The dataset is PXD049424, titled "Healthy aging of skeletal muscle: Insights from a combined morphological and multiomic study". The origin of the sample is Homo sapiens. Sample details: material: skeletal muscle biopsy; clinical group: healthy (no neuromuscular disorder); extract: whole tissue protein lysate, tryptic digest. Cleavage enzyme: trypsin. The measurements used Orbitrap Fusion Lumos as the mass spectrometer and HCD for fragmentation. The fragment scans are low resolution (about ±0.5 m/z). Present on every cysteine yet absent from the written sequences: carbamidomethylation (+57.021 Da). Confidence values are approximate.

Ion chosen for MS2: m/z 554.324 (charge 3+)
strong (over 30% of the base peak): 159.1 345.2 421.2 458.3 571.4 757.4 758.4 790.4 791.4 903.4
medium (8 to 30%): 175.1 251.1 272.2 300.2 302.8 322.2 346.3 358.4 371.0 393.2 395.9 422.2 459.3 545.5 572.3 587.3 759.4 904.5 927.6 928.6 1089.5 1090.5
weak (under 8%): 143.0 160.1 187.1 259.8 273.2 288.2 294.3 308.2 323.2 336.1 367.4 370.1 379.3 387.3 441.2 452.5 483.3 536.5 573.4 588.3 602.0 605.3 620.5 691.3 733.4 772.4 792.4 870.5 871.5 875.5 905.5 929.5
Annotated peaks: y1 +R 175.1; y2 +L 288.2; y3 +G 345.2; y4 +L 458.3; y5 +L 571.4; y6 +W 757.4; y6++ 379.3; y7 +L 870.5; y8 +G 927.6; y11++ +PSQ 620.5; b2 +LH 251.1; b3 +A 322.2; b4 +V 421.2; b5++ +P 259.8; b6 +S 605.3; b7 +Q 733.4; b7++ 367.4; b8 +G 790.4; b8++ 395.9; b9 +L 903.4; b9++ 452.5; b10 +W 1089.5; b10++ 545.5; b11++ +L 602.0; b6-H2O 587.3; b7-H2O++ 358.4; b8-H2O 772.4; a4 393.2; Imm-W 159.1; b4 M+1 422.2; y4 M+1 459.3; y5 M+1 572.3; b6-H2O M+1 588.3; y6 M+1 758.4; b8 M+1 791.4; y7 M+1 871.5; b9 M+1 904.5; y8 M+1 928.6; b10 M+1 1090.5
Proposed peptides:
1) LHAVPSQGLWLLGLR via the M+1 peak, 0.45
2) LHAVPSQ(deam)GLWLLGLR, 0.25
Either deamidation, or the instrument picked a heavier isotope.
Observed mass: 1659.950 Da (M+1 peak)